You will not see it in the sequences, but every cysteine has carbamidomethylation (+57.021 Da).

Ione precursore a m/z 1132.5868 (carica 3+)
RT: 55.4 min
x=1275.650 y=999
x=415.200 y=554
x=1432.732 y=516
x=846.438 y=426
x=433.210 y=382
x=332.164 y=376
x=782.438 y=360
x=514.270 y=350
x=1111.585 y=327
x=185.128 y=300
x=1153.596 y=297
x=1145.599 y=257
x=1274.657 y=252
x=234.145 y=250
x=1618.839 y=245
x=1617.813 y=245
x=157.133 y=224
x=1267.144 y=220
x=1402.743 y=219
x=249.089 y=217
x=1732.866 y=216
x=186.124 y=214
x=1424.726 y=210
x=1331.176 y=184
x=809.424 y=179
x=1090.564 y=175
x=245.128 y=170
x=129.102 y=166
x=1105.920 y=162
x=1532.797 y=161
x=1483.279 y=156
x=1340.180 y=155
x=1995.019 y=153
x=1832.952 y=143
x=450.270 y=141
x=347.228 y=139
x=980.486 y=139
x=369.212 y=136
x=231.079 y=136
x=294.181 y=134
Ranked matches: {"ALM[+15.9949]TVGKEPFPTIYVDSQKENERWNVISK": "99%"}
Mods: oxidation on M3
Formula: C152H239N39O47S
Share of listed intensity explained: 84%
Bonds covered: 15 of 28
From protein: Asparagine--tRNA ligase, cytoplasmic (NARS1, O43776)
Location: 32-60
Protein's organism: Homo sapiens
Neutral mass: 3394.739 Da
Ion assignments:
129.102 y1-H2O
157.133 a2
185.128 b2
186.124 internal GK
231.079 internal M[+15.9949]T-H2O
234.145 y2
245.128 internal PF
249.089 internal M[+15.9949]T
332.164 b3
347.228 y3
369.212 b4-CH4SO
415.200 b4-H2O
433.210 b4
514.270 b5-H2O
782.438 b8-CH4SO
809.424 y13^2
846.438 b8
1090.564 b10
1145.599 y9
1153.596 y19^2
1267.144 y21-NH3^2
1274.657 y10
1275.650 y21^2
1331.176 y22-H2O^2
1340.180 y22^2
1402.743 y11
1432.732 y24^2
1532.797 y26^2
1617.813 y13
1732.866 y14
1995.019 y16

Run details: Species sampled: Homo sapiens. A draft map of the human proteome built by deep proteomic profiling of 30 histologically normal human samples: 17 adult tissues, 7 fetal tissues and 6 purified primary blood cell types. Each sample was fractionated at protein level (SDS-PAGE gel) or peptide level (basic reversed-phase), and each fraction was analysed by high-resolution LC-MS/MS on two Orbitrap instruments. enzyme=trypsin. Fragmentation was carried out by HCD.